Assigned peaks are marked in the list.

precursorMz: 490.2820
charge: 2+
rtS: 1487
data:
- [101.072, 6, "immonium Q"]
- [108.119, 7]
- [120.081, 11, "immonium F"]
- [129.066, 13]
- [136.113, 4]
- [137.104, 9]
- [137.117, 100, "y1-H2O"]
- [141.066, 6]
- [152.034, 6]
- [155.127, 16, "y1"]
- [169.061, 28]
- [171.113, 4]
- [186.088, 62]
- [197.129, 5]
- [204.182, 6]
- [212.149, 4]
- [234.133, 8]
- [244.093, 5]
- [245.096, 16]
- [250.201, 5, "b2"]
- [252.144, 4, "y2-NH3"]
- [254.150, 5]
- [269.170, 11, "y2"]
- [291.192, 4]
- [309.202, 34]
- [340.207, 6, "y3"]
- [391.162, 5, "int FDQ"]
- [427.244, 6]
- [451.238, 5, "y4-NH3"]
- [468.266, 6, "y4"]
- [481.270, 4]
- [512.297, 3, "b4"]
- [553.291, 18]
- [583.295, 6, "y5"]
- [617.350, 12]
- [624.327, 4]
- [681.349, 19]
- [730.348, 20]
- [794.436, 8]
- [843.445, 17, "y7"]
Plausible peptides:
* K[Label:13C(6)15N(2)]LFDQANK[Label:13C(6)15N(2)], probability 99%
PTMs: a heavy SILAC label on K1 and a heavy SILAC label on K8
Calculated mass: 978.5469 Da
Explained intensity: 39%
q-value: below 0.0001
Residues whose order the peaks leave open: none

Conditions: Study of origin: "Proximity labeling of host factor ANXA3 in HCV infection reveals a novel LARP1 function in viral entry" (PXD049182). The study looks for host proteins near annexin A3 (ANXA3) in hepatitis C virus-infected hepatoma cells, using BioID2 proximity labeling with SILAC quantification. ANXA3-BioID2 or BioID2-only cells, HCV-infected or uninfected, were biotin-labeled. Proteins were proteolysed with trypsin. Run on Q Exactive, fragmented with HCD.